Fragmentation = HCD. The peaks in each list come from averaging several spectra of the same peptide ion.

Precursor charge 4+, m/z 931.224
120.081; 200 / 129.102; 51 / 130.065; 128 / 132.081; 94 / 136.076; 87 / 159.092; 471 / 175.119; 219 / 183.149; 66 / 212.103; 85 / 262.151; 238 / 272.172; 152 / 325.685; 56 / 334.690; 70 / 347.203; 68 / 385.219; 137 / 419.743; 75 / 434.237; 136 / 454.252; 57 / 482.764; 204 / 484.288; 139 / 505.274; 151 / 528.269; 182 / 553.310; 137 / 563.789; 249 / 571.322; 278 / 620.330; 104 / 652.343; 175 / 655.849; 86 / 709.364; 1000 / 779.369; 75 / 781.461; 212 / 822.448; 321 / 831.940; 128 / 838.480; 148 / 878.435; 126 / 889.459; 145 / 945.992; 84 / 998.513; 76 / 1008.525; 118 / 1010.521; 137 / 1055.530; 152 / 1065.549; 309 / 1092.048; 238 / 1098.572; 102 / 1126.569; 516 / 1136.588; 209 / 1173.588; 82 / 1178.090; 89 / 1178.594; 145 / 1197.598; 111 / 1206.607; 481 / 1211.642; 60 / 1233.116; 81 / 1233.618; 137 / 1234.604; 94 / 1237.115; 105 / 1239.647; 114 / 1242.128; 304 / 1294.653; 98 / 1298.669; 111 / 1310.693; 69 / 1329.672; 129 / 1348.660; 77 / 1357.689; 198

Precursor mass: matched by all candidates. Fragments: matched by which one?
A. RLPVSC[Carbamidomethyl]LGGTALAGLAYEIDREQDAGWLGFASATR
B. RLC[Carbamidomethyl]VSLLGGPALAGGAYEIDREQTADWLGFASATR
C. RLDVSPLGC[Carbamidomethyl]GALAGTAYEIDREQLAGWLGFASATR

Option C: RLDVSPLGC[Carbamidomethyl]GALAGTAYEIDREQLAGWLGFASATR. Tally of matched b and y ions: 11 for A, 10 for B and 37 for C.

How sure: 0.99
Assigned peaks:
- 709.364: y7
- 1126.569: b11
- 1206.607: y22++
- 159.092: immonium W
- 822.448: y8
- 1065.549: y10
- 1242.128: y23++
- 571.322: b5
- 563.789: b11++
- 1092.048: y19++
- 175.119: y1
- 781.461: b7
- 1136.588: y11
- 120.081: immonium F
- 1357.689: b26++
- 528.269: b10++
- 652.343: y6
- 1055.530: b10
- 505.274: y5
- 838.480: b8
- 889.459: y16++
- 1178.594: y21++ isotope
- 484.288: b4
- 553.310: b5-H2O
- 385.219: b3
- 1233.618: y23-NH3++
- 1010.521: y18++
- 434.237: y4
- 831.940: y15++
- 1008.525: y9
- 1239.647: b12
- 1298.669: y24++
- 1197.598: y22-H2O++
- 1237.115: b23++
- 620.330: b12++
- 1098.572: a11
- 1178.090: y21++
- 136.076: immonium Y
- 655.849: b13++
- 945.992: y17++
- 1233.116: y23-H2O++
- 998.513: b9
- 419.743: b8++
- 334.690: b6++
- 1310.693: b13
- 347.203: y3
- 1211.642: a12
- 325.685: b6-H2O++